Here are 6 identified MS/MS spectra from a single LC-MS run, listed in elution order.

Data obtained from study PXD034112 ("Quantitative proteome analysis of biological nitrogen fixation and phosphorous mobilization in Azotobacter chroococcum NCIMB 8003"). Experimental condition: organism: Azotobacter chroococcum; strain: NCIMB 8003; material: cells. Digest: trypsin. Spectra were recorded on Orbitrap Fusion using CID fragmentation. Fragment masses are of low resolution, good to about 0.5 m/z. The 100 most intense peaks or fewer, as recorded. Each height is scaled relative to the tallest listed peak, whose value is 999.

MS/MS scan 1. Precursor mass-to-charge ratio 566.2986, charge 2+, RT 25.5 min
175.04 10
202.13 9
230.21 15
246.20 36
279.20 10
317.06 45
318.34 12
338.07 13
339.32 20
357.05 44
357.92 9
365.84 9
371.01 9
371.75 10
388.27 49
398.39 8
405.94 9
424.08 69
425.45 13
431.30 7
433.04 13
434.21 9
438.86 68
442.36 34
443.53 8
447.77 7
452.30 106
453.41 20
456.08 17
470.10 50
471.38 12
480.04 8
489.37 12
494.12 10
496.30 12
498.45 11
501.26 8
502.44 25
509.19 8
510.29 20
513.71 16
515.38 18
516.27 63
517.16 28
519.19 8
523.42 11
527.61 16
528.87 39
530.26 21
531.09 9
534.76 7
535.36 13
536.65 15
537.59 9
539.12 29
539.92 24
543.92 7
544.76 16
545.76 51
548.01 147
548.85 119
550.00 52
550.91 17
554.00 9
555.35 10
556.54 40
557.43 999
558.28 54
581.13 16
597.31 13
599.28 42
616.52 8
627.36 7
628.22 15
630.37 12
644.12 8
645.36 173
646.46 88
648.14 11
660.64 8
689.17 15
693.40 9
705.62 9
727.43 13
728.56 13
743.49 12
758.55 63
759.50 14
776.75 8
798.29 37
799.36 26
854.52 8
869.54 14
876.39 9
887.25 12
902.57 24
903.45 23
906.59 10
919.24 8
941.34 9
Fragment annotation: 246.20 y2, 388.27 y4, 516.27 y5, 645.36 y6, 758.55 y7, 902.57 y9, 502.44 y10^2+, 357.05 b4-NH3, 599.28 b6-NH3, 557.43 precursor-H2O^2+, 357.92 b4-NH3 M+1, 517.16 y5 M+1, 646.46 y6 M+1, 759.50 y7 M+1
Peptide call: QTGSIEQAAAR (0.99)
Modifications: none
Molecular formula: C45H78N16O18
Calculated mass: 1130.5680 Da
Share of listed intensity explained: 48%
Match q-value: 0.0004

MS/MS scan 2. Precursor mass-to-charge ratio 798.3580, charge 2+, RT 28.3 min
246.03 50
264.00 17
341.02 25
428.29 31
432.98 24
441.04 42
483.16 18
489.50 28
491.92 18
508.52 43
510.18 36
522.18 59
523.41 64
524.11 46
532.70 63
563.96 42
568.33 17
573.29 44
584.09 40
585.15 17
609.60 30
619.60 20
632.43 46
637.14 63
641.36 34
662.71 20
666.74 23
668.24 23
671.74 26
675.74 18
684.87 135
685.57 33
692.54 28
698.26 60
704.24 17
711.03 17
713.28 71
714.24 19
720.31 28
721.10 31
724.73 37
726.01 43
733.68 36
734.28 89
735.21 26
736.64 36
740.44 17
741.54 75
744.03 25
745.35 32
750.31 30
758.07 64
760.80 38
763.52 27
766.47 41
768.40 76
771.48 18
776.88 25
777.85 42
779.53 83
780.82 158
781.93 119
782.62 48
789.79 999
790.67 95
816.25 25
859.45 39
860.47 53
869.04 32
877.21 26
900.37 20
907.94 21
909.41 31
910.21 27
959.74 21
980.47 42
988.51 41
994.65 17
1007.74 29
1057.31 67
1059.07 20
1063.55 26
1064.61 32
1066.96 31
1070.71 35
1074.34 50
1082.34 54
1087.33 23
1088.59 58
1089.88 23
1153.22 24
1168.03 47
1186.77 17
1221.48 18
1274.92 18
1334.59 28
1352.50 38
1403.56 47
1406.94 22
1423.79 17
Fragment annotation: 246.03 y2, 522.18 y4, 637.14 y5, 734.28 y12^2+, 1074.34 b9, 1221.48 b10, 1057.31 b9-NH3, 1403.56 b12-H2O
Peptide call: QQC[+57.0215]DAERADFEAR (0.98)
Modifications: carbamidomethylation on C3
Molecular formula: C63H98N22O25S
Calculated mass: 1594.6794 Da
Share of listed intensity explained: 9%
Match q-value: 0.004

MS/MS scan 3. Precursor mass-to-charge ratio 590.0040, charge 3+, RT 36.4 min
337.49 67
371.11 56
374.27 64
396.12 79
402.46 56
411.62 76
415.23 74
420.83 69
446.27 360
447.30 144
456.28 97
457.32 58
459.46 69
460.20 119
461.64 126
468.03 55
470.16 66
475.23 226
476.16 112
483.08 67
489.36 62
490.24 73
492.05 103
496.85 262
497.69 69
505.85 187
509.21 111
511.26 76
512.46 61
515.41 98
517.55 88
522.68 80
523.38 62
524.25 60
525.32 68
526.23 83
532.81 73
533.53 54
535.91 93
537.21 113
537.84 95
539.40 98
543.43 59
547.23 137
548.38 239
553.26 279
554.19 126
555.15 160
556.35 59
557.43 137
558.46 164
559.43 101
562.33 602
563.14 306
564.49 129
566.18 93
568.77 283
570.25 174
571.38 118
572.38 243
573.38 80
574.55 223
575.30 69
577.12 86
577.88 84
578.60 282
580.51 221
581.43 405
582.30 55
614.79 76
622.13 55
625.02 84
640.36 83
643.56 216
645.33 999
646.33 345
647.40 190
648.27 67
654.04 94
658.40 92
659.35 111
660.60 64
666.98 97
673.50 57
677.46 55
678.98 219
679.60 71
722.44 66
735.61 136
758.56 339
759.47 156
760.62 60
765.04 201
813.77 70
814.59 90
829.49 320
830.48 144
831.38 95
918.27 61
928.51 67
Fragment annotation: 374.27 y3, 475.23 y4, 645.33 y6, 758.56 y7, 829.49 y8, 928.51 y9, 677.46 y13^2+, 640.36 b5, 505.85 b9^2+, 562.33 b10^2+, 646.33 y6 M+1, 759.47 y7 M+1, 830.48 y8 M+1
Peptide call: EREPKAEVAIGLTQAR (0.99)
Modifications: none
Molecular formula: C75H130N24O25
Calculated mass: 1766.9639 Da
Share of listed intensity explained: 26%
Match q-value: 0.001

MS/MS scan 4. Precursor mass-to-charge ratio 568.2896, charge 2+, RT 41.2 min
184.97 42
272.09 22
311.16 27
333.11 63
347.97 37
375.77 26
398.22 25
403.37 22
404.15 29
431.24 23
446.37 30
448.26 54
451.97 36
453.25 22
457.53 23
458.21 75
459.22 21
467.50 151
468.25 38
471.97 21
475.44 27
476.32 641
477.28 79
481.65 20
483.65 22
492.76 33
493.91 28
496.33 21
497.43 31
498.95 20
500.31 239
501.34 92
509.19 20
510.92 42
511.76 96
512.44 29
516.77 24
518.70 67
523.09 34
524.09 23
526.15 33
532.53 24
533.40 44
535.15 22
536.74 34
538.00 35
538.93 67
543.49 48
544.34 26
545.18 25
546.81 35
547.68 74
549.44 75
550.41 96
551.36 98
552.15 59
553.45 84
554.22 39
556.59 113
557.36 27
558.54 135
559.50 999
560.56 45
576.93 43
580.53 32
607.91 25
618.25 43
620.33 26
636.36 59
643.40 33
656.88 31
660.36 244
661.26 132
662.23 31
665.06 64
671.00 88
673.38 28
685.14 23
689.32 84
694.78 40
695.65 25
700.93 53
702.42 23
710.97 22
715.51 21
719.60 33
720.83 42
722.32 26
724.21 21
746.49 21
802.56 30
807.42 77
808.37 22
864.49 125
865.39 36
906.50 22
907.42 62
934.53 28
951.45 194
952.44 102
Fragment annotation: 500.31 y4, 660.36 y5, 807.42 y6, 864.49 y7, 951.45 y8, 511.76 y9^2+, 272.09 b3, 476.32 b5, 636.36 b6, 311.16 b4-H2O, 618.25 b6-H2O, 559.50 precursor-H2O^2+, 477.28 b5 M+1, 501.34 y4 M+1, 661.26 y5 M+1, 808.37 y6 M+1, 865.39 y7 M+1, 952.44 y8 M+1
Peptide call: LASGFC[+57.0215]PVER (0.99)
Modifications: carbamidomethylation on C6
Molecular formula: C49H78N14O15S
Calculated mass: 1134.5492 Da
Share of listed intensity explained: 49%
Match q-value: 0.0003

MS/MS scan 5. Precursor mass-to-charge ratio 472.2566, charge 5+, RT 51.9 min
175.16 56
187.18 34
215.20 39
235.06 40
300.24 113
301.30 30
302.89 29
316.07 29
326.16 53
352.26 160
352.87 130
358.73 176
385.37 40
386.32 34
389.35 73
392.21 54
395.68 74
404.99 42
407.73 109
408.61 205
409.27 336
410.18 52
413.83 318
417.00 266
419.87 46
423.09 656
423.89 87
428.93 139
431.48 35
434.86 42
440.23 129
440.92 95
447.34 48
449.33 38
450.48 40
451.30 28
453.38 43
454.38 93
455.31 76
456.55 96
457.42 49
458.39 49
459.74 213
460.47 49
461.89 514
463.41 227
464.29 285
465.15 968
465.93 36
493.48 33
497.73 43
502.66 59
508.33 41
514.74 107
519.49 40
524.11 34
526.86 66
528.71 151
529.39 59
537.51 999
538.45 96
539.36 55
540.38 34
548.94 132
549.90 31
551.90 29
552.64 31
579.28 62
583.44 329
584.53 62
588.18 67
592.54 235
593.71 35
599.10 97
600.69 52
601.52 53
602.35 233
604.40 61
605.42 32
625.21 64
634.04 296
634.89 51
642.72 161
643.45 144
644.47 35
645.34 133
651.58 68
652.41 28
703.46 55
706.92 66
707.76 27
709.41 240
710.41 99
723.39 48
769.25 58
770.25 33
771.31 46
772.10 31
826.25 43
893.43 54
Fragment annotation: 175.16 y1, 604.40 y5, 703.46 y6, 352.26 y6^2+, 537.51 y9^2+, 548.94 b9^2+, 592.54 b10^2+, 642.72 b11^2+, 514.74 b13^3+, 583.44 b10-H2O^2+, 634.04 b11-H2O^2+, 605.42 y5 M+1
Peptide call: AFDHRLIDQSTQEIVETAKR (0.99)
Modifications: none
Molecular formula: C101H165N31O34
Calculated mass: 2356.2135 Da
Share of listed intensity explained: 22%
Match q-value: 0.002

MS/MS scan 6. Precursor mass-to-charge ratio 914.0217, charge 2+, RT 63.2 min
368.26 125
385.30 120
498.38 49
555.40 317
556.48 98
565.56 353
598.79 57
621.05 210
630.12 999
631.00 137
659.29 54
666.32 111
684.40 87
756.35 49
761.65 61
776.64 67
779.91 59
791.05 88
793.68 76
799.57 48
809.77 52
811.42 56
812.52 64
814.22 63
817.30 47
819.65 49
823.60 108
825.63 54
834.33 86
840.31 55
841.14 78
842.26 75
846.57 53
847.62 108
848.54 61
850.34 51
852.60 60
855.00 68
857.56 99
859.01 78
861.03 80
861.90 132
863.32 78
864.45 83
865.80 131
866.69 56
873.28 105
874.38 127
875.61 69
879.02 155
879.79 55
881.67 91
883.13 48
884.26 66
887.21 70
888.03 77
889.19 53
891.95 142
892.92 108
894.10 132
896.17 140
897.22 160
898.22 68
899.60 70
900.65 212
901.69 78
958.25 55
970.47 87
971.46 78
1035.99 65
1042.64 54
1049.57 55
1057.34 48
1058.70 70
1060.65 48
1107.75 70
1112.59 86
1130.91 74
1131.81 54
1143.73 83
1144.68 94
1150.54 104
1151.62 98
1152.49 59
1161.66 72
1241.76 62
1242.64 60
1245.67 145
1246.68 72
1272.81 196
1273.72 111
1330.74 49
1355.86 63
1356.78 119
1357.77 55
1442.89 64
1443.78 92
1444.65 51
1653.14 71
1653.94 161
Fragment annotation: 385.30 y3, 498.38 y4, 555.40 y5, 684.40 y6, 1058.70 y9, 565.56 y10^2+, 630.12 y11^2+, 857.56 y15^2+, 1143.73 b10, 1272.81 b11, 1442.89 b13, 368.26 y3-NH3, 1112.59 y10-NH3, 1241.76 y11-NH3, 621.05 y11-H2O^2+, 1355.86 y12-H2O, 1356.78 y12-NH3, 812.52 a8, 823.60 y7-NH3 or b8-NH3, 970.47 b9-NH3 or y8-NH3, 556.48 y5 M+1, 1242.64 y11-NH3 M+1, 1273.72 b11 M+1, 1357.77 y12-NH3 M+1
Peptide call: IVQIDEAAFREGLPLR (0.99)
Modifications: none
Molecular formula: C82H135N23O24
Calculated mass: 1826.0050 Da
Share of listed intensity explained: 37%
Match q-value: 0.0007